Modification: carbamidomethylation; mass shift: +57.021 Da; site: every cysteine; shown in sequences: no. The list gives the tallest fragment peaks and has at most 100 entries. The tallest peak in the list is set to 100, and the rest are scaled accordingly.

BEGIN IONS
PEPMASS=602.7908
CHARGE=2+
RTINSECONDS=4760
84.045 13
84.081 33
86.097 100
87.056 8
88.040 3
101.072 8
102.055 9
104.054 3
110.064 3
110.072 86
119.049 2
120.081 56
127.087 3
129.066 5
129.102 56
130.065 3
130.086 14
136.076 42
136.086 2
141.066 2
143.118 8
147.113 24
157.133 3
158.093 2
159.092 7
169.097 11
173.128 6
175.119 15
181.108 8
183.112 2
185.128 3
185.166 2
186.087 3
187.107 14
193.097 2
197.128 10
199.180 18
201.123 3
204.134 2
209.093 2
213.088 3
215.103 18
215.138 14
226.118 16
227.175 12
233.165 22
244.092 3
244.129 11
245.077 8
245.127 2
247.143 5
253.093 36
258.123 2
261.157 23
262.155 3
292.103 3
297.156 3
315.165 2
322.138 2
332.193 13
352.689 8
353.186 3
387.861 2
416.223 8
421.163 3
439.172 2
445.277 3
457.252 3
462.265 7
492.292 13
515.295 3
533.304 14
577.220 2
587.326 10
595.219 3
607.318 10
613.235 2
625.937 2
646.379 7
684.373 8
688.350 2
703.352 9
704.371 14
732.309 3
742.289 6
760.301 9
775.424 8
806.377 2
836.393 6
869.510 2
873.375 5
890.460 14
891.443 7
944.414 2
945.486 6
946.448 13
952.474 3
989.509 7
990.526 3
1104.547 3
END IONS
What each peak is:
84.081: imm(K-NH3)
86.097: imm(L/I)
87.056: imm(N)
88.040: imm(D)
110.072: imm(H)
120.081: imm(F)
129.102: y1-H2O
130.086: y1-NH3
147.113: y1
159.092: imm(W)
244.129: y2-NH3
253.093: b2
261.157: y2
315.165: y3-NH3
322.138: int. SSF
332.193: y3
421.163: b3-H2O
439.172: b3
445.277: y4
595.219: b5-H2O
613.235: b5
732.309: a6
742.289: b6-H2O
760.301: b6
873.375: b7
944.414: b8
952.474: y8
What it could be:
  HDWSSFIANK (firm)
Mods: none
Molecular formula: C55H77N15O16
Mass error: -0.2 ppm
Share of listed intensity explained: 50%
Bonds covered: 7 of 9
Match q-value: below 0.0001
Taxon: Glycine max
Precursor neutral mass: 1203.567 Da
Order not fixed by the main ion series: H1-D2

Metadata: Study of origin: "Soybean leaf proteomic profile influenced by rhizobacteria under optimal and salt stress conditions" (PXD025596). The biological source of the sample is Glycine max. Experimental condition: material: leaf; setting: growth chamber, vermiculite; time: 28 days after planting. The proteins underwent trypsin digestion. Instrument | Q Exactive HF.